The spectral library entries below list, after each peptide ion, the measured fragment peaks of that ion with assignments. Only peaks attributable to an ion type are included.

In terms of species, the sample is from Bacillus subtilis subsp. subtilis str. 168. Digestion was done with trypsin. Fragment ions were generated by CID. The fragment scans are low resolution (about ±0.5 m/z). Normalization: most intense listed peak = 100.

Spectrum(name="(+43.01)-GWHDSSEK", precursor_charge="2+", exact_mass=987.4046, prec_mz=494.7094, data=[
    (351.73, 50.4, "y(6)++"),
    (424.12, 10.2, "b(3)"),
    (444.81, 26.8, "y(7)++"),
    (450.12, 27.6, "y(4)"),
    (451.22, 8.2, "y(4) 13C"),
    (485.56, 100.0, "parent-H2O++"),
    (539.27, 14.7, "b(4)"),
    (565.27, 34.5, "y(5)"),
    (566.31, 5.9, "y(5) 13C"),
    (702.36, 41.1, "y(6)"),
    (703.45, 5.4, "y(6) 13C"),
    (842.39, 12.1, "b(7)")
])
Estimated probability: 0.85

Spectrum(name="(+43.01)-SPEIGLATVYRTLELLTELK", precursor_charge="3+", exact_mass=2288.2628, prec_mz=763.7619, data=[
    (490.42, 3.0, "y(4)"),
    (603.42, 2.1, "y(5)"),
    (690.09, 4.4, "y(11)++"),
    (720.67, 100.0, "y(19)+++"),
    (787.62, 3.1, "b(14)++"),
    (790.09, 4.0, "y(13)++"),
    (825.72, 5.0, "y(14)++"),
    (845.58, 4.3, "y(7)"),
    (846.64, 2.4, "y(7) 13C"),
    (882.03, 2.9, "y(15)++"),
    (900.69, 2.8, "b(16)++"),
    (910.82, 30.4, "y(16)++"),
    (950.96, 2.5, "b(17)++"),
    (967.12, 3.2, "y(17)++"),
    (1031.94, 2.8, "y(18)++"),
    (1080.26, 3.7, "y(19)++")
])
Estimated probability: 0.85